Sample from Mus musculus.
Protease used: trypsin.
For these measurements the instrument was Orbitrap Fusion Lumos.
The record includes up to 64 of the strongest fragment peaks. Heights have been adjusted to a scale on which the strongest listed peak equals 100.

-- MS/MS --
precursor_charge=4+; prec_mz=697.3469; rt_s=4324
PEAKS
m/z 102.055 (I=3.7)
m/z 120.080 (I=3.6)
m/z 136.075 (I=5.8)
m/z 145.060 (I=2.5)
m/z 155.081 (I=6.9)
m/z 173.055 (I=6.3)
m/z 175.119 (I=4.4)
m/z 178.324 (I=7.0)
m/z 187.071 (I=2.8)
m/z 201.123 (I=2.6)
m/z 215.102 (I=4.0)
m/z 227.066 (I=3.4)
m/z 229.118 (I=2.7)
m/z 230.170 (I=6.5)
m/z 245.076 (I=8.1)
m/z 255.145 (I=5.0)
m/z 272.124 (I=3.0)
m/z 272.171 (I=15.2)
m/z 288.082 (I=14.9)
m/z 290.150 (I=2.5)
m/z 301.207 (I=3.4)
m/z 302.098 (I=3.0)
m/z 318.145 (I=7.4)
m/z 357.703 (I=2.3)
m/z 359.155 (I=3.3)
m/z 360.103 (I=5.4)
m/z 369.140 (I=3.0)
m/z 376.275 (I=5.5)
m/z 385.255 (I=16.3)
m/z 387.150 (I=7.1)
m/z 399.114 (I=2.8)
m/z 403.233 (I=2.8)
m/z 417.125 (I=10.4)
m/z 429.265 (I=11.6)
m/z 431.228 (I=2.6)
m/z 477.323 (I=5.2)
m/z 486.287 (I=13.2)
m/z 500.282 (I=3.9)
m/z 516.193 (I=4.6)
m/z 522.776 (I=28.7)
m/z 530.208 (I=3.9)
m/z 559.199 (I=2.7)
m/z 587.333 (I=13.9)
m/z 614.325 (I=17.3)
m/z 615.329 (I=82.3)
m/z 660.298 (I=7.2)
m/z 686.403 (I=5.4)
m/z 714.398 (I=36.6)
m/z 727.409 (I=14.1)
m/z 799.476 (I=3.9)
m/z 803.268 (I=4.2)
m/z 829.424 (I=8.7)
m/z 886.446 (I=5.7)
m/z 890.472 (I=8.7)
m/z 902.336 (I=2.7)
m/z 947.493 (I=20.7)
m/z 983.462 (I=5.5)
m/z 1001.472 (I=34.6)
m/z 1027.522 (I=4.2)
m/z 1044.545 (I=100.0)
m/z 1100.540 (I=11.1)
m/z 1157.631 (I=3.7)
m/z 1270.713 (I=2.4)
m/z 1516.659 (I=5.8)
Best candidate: (+229.16)-AGAGEVN(+0.98)GDVGDEDLLPGYLNDIPR
Assignment confidence: 0.99
Mods: a TMT 6/10/11-plex tag on the N-terminus and deamidation on N7
Calculated mass: 2785.3609 Da
Precursor mass error: -0.9 ppm
Backbone bonds with an ion: 20 of 24
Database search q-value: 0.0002
Source protein: Kelch-like protein 41 (Klhl41, A2AUC9)
Protein positions: 273-297
Measured neutral mass: 2785.358 Da
Matched peaks: 102.055 is Imm-E | 136.075 is Imm-Y | 145.060 is int. N(+0.98)G-CO | 155.081 is int. PG | 173.055 is int. N(+0.98)G | 175.119 is y1 | 187.071 is int. GE | 201.123 is int. EV-CO | 215.102 is int. VN(+0.98) | 227.066 is int. DE-H2O | 229.118 is int. EV | 230.170 is tag ion | 245.076 is int. DE | 255.145 is y2-NH3 | 272.124 is int. VN(+0.98)G | 272.171 is y2 | 288.082 is int. N(+0.98)GD | 301.207 is b1 | 302.098 is int. GDE | 318.145 is int. PGY | 360.103 is int. DED | 385.255 is y3 | 387.150 is int. VN(+0.98)GD | 417.125 is int. GDED | 429.265 is b3 | 431.228 is int. LPGY | 486.287 is b4 | 500.282 is y4 | 522.776 is y9^2+ | 587.333 is a5 | 614.325 is y5 | 615.329 is b5 | 660.298 is int. PGYLND | 686.403 is a6 | 714.398 is b6 | 727.409 is y6 | 829.424 is b7 | 886.446 is b8 | 890.472 is y7 | 947.493 is y8 | 983.462 is b9-H2O | 1001.472 is b9 | 1027.522 is y9-NH3 | 1044.545 is y9 | 1100.540 is b10 | 1157.631 is y10 | 1270.713 is y11 | 1516.659 is b14